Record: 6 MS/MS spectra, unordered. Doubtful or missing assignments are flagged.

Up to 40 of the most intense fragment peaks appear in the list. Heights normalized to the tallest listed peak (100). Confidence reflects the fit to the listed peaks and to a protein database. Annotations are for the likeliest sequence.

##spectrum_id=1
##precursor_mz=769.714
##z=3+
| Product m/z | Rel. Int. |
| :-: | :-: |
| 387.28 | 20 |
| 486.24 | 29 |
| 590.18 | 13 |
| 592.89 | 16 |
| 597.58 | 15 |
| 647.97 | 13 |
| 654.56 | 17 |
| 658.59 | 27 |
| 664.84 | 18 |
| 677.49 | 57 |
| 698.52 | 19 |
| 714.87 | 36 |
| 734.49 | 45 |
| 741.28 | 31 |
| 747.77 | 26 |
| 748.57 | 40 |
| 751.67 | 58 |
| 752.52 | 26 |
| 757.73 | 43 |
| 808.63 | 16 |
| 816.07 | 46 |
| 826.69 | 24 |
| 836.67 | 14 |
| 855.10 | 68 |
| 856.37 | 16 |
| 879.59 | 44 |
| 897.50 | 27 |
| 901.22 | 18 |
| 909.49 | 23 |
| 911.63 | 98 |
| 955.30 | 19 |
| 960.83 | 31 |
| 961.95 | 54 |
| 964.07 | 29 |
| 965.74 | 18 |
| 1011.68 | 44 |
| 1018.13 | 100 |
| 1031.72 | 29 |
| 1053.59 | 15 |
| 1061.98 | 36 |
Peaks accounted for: 677.49 [y5], 748.57 [y6 +A], 879.59 [y7 +M], 592.89 [b10++], 658.59 [b11++ +M], 714.87 [b12++ +L], 816.07 [b14++ +MA], 897.50 [b15++ +Y], 961.95 [b16++ +E], 1011.68 [b17++ +V], 1061.98 [b18++ +T]
Proposed peptide: EFR(+10.01)ELVDEVGMLMAYEVTR(+10.01)
Match probability: 99%
Alternative assignments: n/a
Matched intensity: 32% | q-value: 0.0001

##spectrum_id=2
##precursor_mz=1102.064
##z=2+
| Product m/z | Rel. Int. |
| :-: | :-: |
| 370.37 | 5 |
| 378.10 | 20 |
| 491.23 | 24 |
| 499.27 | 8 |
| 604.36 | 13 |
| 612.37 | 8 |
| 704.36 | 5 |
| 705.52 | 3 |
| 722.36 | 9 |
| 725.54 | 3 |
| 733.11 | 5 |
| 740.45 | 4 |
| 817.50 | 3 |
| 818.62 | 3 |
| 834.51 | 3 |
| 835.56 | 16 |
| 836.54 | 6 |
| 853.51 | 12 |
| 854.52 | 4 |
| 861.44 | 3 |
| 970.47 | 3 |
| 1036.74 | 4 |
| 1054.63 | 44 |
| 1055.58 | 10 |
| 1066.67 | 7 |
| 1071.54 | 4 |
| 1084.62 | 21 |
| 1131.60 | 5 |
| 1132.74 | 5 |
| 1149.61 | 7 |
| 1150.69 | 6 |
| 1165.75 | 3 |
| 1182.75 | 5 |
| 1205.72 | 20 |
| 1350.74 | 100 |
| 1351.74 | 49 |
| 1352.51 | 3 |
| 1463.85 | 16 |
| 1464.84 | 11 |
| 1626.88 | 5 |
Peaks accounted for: 1054.63 [y10], 1182.75 [y11 +Q], 1350.74 [y13 +PA], 1463.85 [y14 +L], 1626.88 [y15 +Y], 740.45 [b6], 853.51 [b7 +L], 1149.61 [b10 +PAQ], 1165.75 [y11-NH3], 722.36 [b6-H2O], 835.56 [b7-H2O], 1131.60 [b10-H2O], 854.52 [b7 isotope], 1055.58 [y10 isotope], 1150.69 [b10 isotope], 1351.74 [y13 isotope], 1464.84 [y14 isotope]
Proposed peptide: TFLSQYLPAQPGDMITLDGK(+8.01)
Match probability: 90%
Alternative assignments: n/a
Matched intensity: 63% | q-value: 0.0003

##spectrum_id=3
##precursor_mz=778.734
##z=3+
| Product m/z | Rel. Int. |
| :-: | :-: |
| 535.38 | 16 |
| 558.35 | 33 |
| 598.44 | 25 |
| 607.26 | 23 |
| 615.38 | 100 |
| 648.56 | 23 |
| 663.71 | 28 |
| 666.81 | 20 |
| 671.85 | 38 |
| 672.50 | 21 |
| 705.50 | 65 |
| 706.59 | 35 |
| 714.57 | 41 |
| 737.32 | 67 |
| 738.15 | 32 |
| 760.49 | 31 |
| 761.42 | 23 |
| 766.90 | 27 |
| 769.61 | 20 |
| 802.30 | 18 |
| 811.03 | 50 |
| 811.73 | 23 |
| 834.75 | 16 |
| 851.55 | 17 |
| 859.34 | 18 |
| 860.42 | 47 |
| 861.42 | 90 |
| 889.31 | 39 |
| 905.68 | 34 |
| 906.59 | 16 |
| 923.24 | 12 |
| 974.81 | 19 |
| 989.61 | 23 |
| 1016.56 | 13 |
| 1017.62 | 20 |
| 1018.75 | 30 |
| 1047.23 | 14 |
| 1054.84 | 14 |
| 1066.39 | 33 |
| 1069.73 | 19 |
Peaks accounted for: -
Proposed peptide: unidentified

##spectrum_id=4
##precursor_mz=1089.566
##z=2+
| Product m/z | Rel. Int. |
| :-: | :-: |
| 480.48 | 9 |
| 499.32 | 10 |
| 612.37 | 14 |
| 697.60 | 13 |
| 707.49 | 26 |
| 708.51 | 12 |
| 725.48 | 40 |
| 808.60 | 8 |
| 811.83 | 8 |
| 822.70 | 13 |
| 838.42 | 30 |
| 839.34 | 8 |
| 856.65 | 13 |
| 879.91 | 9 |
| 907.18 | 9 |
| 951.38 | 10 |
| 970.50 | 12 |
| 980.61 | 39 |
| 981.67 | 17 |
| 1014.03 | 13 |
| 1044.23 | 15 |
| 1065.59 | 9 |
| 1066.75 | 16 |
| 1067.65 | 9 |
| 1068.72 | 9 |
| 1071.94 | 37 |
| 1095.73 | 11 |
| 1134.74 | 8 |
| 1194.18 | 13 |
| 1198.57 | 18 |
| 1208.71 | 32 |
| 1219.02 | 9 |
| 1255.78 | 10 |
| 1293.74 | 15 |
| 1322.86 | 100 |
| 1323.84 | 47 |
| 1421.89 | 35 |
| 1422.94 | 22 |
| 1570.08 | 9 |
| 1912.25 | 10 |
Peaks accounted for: 480.48 [y4], 707.49 [y6 +NL], 822.70 [y7 +D], 980.61 [y9 +GT], 1095.73 [y10 +D], 1208.71 [y11 +I], 1322.86 [y12 +N], 1421.89 [y13 +V], 856.65 [b7], 970.50 [b8 +N], 1198.57 [b10 +ID], 1255.78 [b11 +G], 838.42 [b7-H2O], 1065.59 [b9-H2O], 708.51 [y6 isotope], 839.34 [b7-H2O isotope], 981.67 [y9 isotope], 1323.84 [y12 isotope], 1422.94 [y13 isotope]
Proposed peptide: YLMDSFVNIDGTDNLLVLK(+8.01)
Match probability: 99%
Alternative assignments: n/a
Matched intensity: 62% | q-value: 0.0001

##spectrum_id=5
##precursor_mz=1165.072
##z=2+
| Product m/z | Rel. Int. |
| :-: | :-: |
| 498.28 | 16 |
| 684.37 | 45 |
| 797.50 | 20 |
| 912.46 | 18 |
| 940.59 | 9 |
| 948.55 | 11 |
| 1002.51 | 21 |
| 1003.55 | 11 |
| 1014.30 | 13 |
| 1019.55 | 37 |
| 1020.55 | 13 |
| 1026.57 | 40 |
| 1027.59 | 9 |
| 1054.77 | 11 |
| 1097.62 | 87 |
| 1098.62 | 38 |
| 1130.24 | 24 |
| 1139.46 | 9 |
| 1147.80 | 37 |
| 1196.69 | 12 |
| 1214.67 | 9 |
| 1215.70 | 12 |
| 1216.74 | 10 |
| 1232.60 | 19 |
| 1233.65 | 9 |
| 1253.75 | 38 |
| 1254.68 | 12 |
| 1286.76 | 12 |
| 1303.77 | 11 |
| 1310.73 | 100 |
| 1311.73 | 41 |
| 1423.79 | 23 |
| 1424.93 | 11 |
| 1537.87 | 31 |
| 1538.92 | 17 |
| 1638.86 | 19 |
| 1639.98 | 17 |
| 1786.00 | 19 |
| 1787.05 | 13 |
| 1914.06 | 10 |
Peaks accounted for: 498.28 [y4], 684.37 [y5 +W], 797.50 [y6 +I], 912.46 [y7 +D], 1026.57 [y8 +N], 1097.62 [y9 +A], 1196.69 [y10 +V], 1253.75 [y11 +G], 1310.73 [y12 +G], 1423.79 [y13 +L], 1537.87 [y14 +N], 1638.86 [y15 +T], 1786.00 [y16 +F], 1914.06 [y17 +Q], 1014.30 [y18++ +I], 1019.55 [b9], 1232.60 [b12 +GGV], 1303.77 [b13 +A], 948.55 [y17-H2O++], 1002.51 [b9-NH3], 1214.67 [b12-H2O], 1215.70 [b12-NH3], 1286.76 [b13-NH3], 1003.55 [b9-NH3 isotope], 1020.55 [b9 isotope], 1027.59 [y8 isotope], 1098.62 [y9 isotope], 1216.74 [b12-NH3 isotope], 1233.65 [b12 isotope], 1254.68 [y11 isotope], 1311.73 [y12 isotope], 1424.93 [y13 isotope], 1538.92 [y14 isotope], 1639.98 [y15 isotope], 1787.05 [y16 isotope]
Proposed peptide: NGMIQFTNLGGVANDIWQGQR(+10.01)
Match probability: 99%
Alternative assignments: n/a
Matched intensity: 90% | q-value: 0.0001

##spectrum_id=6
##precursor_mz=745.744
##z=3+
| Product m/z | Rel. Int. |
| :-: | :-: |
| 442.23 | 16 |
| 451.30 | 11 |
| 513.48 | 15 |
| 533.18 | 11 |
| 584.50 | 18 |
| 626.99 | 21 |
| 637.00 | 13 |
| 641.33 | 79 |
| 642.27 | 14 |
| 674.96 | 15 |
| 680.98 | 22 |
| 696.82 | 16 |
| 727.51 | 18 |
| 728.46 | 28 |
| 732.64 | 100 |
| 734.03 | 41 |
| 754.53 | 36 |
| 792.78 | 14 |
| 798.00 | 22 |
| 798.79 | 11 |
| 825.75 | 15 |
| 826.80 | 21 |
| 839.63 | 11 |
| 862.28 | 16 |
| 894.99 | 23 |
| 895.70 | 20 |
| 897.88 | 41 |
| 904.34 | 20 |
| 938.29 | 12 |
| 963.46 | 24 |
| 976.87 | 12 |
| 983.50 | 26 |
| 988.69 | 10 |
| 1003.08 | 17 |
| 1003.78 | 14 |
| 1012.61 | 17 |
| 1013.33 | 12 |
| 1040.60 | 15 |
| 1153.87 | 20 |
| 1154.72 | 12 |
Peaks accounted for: 442.23 [y4], 513.48 [y5 +A], 584.50 [y6 +A], 641.33 [y7 +G], 754.53 [y8 +I], 825.75 [y9 +A], 983.50 [y11 +GT], 904.34 [y19++], 839.63 [b8], 1040.60 [b10 +SN], 1153.87 [b11 +I], 626.99 [b12++ +V], 798.00 [b16++], 826.80 [b17++ +G], 862.28 [b18++ +A], 897.88 [b19++ +A], 963.46 [b20++ +M], 732.64 [b15-H2O++], 642.27 [y7 isotope], 1154.72 [b11 isotope]
Proposed peptide: VIDTPLAESNIVGTAIGAAMVGK(+8.01)
Match probability: 99%
Alternative assignments: n/a
Matched intensity: 62% | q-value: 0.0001

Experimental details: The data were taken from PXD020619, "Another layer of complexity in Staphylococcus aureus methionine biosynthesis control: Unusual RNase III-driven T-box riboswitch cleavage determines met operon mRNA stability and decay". The biological source of the sample is Staphylococcus aureus subsp. aureus str. Newman. Proteolysis: trypsin. Fragment tolerance: 0.5 m/z.